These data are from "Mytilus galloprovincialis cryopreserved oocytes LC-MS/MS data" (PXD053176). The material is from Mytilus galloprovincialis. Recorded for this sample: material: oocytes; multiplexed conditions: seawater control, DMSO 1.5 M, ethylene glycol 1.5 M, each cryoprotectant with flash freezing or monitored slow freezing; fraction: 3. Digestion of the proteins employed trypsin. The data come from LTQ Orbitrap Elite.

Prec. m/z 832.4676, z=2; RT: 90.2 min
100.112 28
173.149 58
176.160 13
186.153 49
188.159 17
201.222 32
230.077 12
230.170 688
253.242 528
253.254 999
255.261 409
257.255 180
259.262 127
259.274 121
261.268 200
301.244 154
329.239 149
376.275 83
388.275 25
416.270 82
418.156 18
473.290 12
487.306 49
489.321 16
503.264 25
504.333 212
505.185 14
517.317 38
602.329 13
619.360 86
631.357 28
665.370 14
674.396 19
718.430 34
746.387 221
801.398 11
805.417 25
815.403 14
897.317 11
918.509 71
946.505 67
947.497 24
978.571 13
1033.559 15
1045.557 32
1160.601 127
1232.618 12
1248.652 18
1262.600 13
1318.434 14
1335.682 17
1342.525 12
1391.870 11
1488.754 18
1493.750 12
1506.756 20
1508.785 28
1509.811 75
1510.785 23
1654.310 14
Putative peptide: (tmt)-VSTNDSLVDQK(tmt)
Confidence in the match: 99%
Mods: a TMT 6/10/11-plex tag on the N-terminus and a TMT 6/10/11-plex tag on K11
Calculated mass: 1662.9194 Da
Precursor mass error: +0.7 ppm
Share of listed intensity explained: 41%
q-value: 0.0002
Stretches of unproven order: S6-L7
Fragment annotation:
100.112 28 ?
173.149 58 ?
176.160 13 ?
186.153 49 ?
188.159 17 ?
201.222 32 ?
230.077 12 ?
230.170 688 cleaved tag
253.242 528 ?
253.254 999 ?
255.261 409 ?
257.255 180 ?
259.262 127 ?
259.274 121 ?
261.268 200 ?
301.244 154 a1
329.239 149 b1
376.275 83 y1
388.275 25 a2
416.270 82 b2
418.156 18 int. STND
473.290 12 ?
487.306 49 y2-17
489.321 16 a3
503.264 25 ?
504.333 212 y2
505.185 14 ?
517.317 38 b3
602.329 13 y3-17
619.360 86 y3
631.357 28 b4
665.370 14 ?
674.396 19 ?
718.430 34 y4
746.387 221 b5
801.398 11 ?
805.417 25 ?
815.403 14 b6-18
897.317 11 ?
918.509 71 a7
946.505 67 b7
947.497 24 ?
978.571 13 ?
1033.559 15 y7
1045.557 32 b8
1160.601 127 b9
1232.618 12 ?
1248.652 18 y9
1262.600 13 ?
1318.434 14 ?
1335.682 17 y10
1342.525 12 ?
1391.870 11 ?
1488.754 18 ?
1493.750 12 ?
1506.756 20 ?
1508.785 28 ?
1509.811 75 ?
1510.785 23 ?
1654.310 14 ?